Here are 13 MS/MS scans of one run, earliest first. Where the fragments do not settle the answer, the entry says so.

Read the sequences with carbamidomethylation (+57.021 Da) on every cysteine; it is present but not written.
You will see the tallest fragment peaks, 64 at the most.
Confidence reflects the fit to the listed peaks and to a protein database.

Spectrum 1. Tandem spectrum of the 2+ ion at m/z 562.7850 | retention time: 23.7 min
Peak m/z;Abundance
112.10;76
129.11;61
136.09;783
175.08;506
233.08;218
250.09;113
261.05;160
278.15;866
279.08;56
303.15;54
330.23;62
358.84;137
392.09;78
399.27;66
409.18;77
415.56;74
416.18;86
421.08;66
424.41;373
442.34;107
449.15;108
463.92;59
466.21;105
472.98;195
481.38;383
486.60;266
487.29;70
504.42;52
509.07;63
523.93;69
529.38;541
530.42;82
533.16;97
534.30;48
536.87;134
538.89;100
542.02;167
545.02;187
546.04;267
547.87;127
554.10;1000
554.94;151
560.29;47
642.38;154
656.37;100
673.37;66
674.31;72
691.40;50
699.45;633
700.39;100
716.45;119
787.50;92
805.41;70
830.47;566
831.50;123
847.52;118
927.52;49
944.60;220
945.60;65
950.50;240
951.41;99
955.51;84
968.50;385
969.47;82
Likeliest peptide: YNMGLSQRR - 0.95
Peak annotations: {"y1": 175.08, "a2": 250.09, "b2-NH3": 261.05, "b2": 278.15, "y5(2+)": 330.23, "y6(2+)": 358.84, "b3-NH3": 392.09, "b3": 409.18, "y7(2+)": 424.41, "y3-NH3": 442.34, "b4-NH3": 449.15, "b4": 466.21, "y8(2+)": 481.38, "precursor-H2O(2+)": 554.10, "y5-NH3": 642.38, "y6": 716.45, "y7": 847.52, "b8": 950.50, "b8 M+1": 951.41}

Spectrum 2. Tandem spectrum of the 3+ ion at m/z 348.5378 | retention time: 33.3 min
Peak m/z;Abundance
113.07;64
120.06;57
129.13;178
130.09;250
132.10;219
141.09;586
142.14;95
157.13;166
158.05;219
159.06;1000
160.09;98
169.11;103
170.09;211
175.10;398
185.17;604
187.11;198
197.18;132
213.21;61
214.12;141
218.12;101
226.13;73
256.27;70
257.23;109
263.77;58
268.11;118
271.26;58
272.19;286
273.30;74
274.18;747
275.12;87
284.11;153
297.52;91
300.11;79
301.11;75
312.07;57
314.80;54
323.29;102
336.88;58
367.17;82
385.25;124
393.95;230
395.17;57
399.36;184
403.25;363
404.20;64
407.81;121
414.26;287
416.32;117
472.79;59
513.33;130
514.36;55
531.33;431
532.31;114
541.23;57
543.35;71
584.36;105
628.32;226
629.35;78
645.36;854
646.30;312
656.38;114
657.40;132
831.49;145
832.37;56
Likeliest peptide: VLWNKEVR - 0.98
Peak annotations: {"y1-H2O": 157.13, "y1-NH3": 158.05, "immonium W": 159.06, "y1": 175.10, "a2": 185.17, "b2": 213.21, "y2-H2O": 256.27, "y2": 274.18, "y5(2+)": 323.29, "y3-H2O": 385.25, "b3": 399.36, "y3": 403.25, "y3 M+1": 404.20, "y6(2+)": 416.32, "y7(2+)": 472.79, "b4": 513.33, "b4 M+1": 514.36, "y4": 531.33, "y4 M+1": 532.31, "y5-NH3": 628.32, "y5-NH3 M+1": 629.35, "y5": 645.36, "y5 M+1": 646.30, "y6": 831.49, "y6 M+1": 832.37}

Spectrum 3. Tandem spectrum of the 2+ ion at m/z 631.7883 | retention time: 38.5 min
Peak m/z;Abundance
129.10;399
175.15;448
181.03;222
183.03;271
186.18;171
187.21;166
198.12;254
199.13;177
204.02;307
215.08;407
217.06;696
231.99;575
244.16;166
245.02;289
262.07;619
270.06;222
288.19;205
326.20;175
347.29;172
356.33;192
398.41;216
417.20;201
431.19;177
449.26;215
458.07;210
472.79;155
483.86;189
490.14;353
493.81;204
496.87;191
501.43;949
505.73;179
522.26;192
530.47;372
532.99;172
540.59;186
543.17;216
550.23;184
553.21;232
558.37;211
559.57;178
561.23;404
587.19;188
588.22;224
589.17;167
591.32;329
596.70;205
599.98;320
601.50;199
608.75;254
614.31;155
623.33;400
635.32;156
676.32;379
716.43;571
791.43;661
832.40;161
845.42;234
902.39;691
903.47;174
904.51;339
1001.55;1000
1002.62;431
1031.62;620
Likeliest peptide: ACEGEGELELR - 0.99
Peak annotations: {"y1": 175.15, "a2": 204.02, "b2": 231.99, "y2": 288.19, "y3": 417.20, "y4": 530.47, "y6": 716.43, "y7": 845.42, "y8": 902.39, "y8 M+1": 903.47, "y9": 1031.62}

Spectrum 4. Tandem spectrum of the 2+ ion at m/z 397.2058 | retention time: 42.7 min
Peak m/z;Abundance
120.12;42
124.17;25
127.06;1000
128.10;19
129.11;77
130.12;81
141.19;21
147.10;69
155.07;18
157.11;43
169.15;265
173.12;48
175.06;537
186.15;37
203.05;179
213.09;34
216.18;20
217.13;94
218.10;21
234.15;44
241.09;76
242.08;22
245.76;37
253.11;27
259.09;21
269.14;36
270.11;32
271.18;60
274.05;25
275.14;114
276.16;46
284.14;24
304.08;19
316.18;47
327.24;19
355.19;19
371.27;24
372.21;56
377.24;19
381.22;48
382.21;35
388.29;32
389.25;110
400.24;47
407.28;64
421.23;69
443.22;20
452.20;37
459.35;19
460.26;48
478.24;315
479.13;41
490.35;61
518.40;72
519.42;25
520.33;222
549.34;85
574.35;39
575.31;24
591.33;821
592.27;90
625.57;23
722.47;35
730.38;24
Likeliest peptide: SDTTITR - 0.85; else AMAMTRL - 0.05
The evidence is split between these peptides.
Peak annotations (first sequence): {"y1-H2O": 157.11, "a2 or y1": 175.06, "b2": 203.05, "y2-NH3": 259.09, "b3": 304.08, "y3-H2O": 371.27, "y3-NH3": 372.21, "y3": 389.25, "y4": 490.35, "y5-NH3": 574.35, "y5": 591.33, "y5 M+1": 592.27}

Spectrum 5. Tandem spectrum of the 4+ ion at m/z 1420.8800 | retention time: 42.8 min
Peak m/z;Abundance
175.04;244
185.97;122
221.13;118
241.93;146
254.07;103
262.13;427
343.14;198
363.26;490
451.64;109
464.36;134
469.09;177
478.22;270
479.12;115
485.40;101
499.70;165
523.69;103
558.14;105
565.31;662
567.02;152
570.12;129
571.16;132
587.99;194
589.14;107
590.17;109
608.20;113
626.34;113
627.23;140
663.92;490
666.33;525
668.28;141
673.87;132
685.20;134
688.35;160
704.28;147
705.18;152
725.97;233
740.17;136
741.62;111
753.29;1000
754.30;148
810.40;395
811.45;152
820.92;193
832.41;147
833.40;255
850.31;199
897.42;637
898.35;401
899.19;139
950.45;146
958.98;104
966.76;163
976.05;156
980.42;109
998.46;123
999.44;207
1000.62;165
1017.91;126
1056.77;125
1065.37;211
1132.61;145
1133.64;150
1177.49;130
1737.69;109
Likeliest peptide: no reliable match

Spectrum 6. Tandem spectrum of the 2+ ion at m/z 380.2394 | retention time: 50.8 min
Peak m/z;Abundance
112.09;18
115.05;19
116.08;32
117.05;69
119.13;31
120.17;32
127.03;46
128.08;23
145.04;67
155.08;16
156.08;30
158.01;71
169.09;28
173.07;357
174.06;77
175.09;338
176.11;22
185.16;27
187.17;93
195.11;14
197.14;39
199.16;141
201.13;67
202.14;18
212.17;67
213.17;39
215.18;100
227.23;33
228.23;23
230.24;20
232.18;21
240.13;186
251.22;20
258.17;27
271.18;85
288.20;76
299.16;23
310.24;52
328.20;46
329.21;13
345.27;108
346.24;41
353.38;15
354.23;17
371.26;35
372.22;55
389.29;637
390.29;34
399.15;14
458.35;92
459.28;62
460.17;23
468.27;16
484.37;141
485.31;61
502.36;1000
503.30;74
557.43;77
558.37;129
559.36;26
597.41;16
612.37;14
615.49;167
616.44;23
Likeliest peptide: GSILTLR - 0.90
Peak annotations: {"a2": 117.05, "b2-H2O": 127.03, "b2": 145.04, "y1": 175.09, "b3-H2O": 240.13, "b3": 258.17, "y2-NH3": 271.18, "y2": 288.20, "y3-NH3": 372.22, "y3": 389.29, "y3 M+1": 390.29, "y4-H2O": 484.37, "y4": 502.36, "y4 M+1": 503.30, "y5": 615.49, "y5 M+1": 616.44}

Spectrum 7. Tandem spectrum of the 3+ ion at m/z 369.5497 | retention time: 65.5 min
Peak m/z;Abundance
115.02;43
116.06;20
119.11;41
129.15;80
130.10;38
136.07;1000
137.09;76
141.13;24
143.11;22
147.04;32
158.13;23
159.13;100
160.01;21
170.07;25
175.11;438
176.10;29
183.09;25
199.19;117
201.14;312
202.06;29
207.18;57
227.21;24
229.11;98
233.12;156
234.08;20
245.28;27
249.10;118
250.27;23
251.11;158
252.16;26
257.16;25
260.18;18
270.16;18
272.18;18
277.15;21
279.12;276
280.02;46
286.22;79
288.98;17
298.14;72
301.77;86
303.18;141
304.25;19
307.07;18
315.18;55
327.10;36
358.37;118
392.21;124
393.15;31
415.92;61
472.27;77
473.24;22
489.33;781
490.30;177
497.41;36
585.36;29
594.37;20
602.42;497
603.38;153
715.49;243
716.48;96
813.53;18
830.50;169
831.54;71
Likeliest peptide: LYDLIWKR - 0.98
Peak annotations: {"immonium Y": 136.07, "y1-NH3": 158.13, "immonium W": 159.13, "y1": 175.11, "a2": 249.10, "b2": 277.15, "y2-NH3": 286.22, "y4(2+)": 301.77, "y2": 303.18, "y5(2+)": 358.37, "b3": 392.21, "b3 M+1": 393.15, "y6(2+)": 415.92, "y3-NH3": 472.27, "y3-NH3 M+1": 473.24, "y3": 489.33, "y3 M+1": 490.30, "y7(2+)": 497.41, "y4-NH3": 585.36, "y4": 602.42, "y4 M+1": 603.38, "y5": 715.49, "y5 M+1": 716.48, "y6": 830.50, "y6 M+1": 831.54}

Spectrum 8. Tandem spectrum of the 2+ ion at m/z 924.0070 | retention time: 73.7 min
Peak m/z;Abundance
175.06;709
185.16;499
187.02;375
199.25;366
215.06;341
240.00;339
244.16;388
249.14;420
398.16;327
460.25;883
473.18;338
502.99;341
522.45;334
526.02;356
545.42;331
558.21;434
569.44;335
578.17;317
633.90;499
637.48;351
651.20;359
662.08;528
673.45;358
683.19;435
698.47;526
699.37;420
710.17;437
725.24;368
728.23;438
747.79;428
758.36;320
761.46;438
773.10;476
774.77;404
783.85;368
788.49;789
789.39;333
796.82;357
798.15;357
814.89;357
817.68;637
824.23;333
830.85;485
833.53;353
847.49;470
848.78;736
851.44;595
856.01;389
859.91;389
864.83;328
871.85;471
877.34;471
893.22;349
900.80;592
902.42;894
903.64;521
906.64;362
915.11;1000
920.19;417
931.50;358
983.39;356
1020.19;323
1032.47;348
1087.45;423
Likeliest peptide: no reliable match

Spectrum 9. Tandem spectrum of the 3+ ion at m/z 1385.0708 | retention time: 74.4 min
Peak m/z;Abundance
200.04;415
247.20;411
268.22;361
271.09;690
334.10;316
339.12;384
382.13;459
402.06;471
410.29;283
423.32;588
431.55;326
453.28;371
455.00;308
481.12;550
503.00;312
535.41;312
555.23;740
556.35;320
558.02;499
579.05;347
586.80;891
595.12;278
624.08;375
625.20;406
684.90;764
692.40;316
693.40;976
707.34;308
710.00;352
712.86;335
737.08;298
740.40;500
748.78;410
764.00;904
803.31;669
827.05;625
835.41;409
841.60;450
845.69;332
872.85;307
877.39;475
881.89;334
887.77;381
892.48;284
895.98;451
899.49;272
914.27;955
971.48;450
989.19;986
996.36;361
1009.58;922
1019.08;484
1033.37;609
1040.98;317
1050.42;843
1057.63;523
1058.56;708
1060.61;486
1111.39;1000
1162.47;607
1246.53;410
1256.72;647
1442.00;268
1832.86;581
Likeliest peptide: no reliable match

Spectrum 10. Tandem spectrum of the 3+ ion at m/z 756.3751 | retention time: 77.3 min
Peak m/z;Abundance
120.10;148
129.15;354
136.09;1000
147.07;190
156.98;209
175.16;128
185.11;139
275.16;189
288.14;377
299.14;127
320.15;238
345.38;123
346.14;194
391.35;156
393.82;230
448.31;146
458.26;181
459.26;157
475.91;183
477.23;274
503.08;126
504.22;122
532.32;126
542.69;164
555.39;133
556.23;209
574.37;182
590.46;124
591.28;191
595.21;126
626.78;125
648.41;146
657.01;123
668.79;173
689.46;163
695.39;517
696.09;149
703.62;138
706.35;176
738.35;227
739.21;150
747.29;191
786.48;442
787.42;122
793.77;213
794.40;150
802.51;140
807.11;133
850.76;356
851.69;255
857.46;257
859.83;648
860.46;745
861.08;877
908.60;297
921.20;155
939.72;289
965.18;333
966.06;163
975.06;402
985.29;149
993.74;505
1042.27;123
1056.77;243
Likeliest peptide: no peptide assigned

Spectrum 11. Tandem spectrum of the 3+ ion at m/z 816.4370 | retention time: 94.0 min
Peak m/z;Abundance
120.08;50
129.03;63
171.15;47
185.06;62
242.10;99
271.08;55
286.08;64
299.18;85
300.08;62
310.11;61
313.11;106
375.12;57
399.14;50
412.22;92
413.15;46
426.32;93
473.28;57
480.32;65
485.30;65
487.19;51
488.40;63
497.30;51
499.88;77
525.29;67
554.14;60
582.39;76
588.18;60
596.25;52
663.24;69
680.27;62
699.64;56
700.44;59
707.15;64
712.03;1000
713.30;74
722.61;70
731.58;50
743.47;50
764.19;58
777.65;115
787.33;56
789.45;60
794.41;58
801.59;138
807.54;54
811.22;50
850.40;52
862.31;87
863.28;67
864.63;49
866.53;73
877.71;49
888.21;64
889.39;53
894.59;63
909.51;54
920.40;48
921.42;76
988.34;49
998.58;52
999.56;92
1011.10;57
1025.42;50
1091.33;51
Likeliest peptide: AIGALVAQGLMPPSMAQAHDVLTR - 0.98
Peak annotations: {"b2": 185.06, "b3": 242.10, "b7(2+)": 299.18, "b4": 313.11, "b5": 426.32, "y4": 488.40, "b6": 525.29, "b7": 596.25, "y12(2+)": 663.24, "y13(2+)": 712.03, "y14(2+)": 777.65, "y7-NH3": 794.41, "y16(2+)": 862.31, "b10": 894.59, "y8-H2O": 921.42}

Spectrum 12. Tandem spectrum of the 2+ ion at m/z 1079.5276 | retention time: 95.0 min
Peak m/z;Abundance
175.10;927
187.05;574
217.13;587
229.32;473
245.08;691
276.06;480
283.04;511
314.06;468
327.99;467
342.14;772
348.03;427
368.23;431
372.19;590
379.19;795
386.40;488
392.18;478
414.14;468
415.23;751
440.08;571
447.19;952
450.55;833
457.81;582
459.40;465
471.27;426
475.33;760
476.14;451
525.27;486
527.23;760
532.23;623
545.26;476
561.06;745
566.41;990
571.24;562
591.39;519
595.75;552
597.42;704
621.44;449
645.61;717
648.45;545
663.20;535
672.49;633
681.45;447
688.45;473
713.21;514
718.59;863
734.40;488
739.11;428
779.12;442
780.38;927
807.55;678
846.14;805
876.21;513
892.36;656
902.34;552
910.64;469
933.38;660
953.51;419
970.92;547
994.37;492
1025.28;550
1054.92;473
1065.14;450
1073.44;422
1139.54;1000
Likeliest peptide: MLSEAGFAIVATGGTADYLDR - 0.75
Peak annotations: {"y1": 175.10, "a2": 217.13, "b2": 245.08, "b5": 532.23, "y4": 566.41, "b6-H2O": 571.24, "y5": 681.45, "y11": 1139.54}

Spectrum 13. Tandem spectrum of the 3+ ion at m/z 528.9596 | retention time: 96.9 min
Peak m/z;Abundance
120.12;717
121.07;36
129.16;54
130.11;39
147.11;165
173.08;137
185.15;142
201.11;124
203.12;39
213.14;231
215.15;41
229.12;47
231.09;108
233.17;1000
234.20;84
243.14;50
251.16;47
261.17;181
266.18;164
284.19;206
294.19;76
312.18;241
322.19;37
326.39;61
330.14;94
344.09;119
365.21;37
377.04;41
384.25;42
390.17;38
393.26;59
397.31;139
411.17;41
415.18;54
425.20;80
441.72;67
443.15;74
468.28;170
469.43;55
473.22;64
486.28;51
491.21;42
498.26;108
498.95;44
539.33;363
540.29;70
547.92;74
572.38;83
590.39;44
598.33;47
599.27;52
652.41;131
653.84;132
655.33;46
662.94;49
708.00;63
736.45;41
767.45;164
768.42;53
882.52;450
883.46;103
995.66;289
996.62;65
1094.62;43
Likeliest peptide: not identified

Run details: The study covers Rhizobium sp. Leaf68 and Sphingomonas sp. Leaf257. Digestion of the proteins employed trypsin. Spectra from Orbitrap Fusion, fragmentation method HCD. Low-resolution MS/MS; allow 0.5 m/z on fragment masses.